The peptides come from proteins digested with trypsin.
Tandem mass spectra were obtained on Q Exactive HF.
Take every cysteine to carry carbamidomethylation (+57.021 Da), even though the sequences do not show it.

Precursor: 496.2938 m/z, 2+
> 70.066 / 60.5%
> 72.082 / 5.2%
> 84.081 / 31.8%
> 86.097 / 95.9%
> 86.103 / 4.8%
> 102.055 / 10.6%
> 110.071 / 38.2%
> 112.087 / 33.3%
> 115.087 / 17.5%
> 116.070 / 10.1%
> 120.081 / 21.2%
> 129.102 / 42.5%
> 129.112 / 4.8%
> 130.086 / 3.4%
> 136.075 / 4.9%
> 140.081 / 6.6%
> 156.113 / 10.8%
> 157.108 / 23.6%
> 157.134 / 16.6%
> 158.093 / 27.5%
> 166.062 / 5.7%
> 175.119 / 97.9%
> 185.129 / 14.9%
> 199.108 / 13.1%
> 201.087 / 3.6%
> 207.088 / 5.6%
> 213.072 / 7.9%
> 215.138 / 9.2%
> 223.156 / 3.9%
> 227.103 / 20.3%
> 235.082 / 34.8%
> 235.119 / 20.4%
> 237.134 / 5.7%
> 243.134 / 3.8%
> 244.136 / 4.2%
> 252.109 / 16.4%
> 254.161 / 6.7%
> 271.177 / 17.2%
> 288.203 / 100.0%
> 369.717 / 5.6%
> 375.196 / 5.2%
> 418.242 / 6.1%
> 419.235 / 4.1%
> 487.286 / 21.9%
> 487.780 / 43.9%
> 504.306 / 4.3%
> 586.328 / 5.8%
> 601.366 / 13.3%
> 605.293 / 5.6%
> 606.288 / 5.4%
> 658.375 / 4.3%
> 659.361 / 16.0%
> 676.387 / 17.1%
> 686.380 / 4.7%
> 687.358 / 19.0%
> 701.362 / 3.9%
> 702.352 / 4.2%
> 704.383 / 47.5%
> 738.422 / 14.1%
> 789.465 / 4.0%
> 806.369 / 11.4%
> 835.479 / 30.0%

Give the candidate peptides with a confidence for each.
1. RPHIAELR, 0.99

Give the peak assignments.
P immonium 70.066
L/I immonium 86.097
E immonium 102.055
H immonium 110.071
R-NH3 immonium 112.087
a1 129.112
y1-H2O 157.108
internal IA-CO 157.134
y1-NH3 158.093
y1 175.119
internal IA 185.129
internal AE 201.087
internal EL-CO 215.138
internal PH 235.119
b2-NH3 237.134
internal EL 243.134
b2 254.161
y2-NH3 271.177
y2 288.203
y6 2+ 369.717
y7 2+ 418.242
precursor-H2O 2+ 487.286
precursor-NH3 2+ 487.780
b4 504.306
y5 601.366
a6 676.387
b6-H2O 686.380
b6-NH3 687.358
b6 704.383
y6 738.422
y7 835.479

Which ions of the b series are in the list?
b2, b4 and b6.

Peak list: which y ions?
y1, y2, y5, y6 and y7.

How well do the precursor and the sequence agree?
m/z calculated: 496.2934. Resulting error: +0.8 ppm.

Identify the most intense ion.
m/z 288.203: y2, the last 2 residues (LR), charge 1+.